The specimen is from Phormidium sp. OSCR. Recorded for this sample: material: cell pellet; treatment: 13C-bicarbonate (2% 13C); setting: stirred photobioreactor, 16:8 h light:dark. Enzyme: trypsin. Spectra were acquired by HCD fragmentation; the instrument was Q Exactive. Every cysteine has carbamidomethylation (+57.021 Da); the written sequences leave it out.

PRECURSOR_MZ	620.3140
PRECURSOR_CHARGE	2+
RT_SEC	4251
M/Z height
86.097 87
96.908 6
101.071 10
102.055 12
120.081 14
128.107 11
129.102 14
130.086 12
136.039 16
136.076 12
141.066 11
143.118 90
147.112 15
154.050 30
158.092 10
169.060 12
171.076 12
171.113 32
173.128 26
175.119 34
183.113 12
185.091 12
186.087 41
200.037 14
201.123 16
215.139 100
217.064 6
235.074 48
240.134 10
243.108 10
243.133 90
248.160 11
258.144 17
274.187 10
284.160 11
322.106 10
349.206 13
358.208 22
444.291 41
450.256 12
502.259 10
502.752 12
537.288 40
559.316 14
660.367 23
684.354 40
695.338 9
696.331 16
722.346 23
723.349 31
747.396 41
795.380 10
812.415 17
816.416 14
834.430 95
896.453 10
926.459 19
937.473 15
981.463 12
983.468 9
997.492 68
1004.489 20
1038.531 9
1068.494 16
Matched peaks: 147.112 = y1+ +K | 248.160 = y2+ +T | 349.206 = y3+ +T | 450.256 = y4+ +T | 537.288 = y5+ +S | 684.354 = y6+ +F | 812.415 = y7+ +Q | 926.459 = y8+ +N | 997.492 = y9+ +A | 243.133 = b2+ +LE | 129.102 = y1-H2O+ | 130.086 = y1-NH3+ | 795.380 = y7-NH3+ | 215.139 = a2+ | 86.097 = L/I immonium | 101.071 = Q immonium | 102.055 = E immonium | 120.081 = F immonium
Hits:
1) LEANQFSTTTK	near certain
Mods: none; Formula: C53H86N14O20; Precursor mass error: -0.7 ppm; Precursor neutral mass: 1238.613 Da; Termini: one end was not made by the enzyme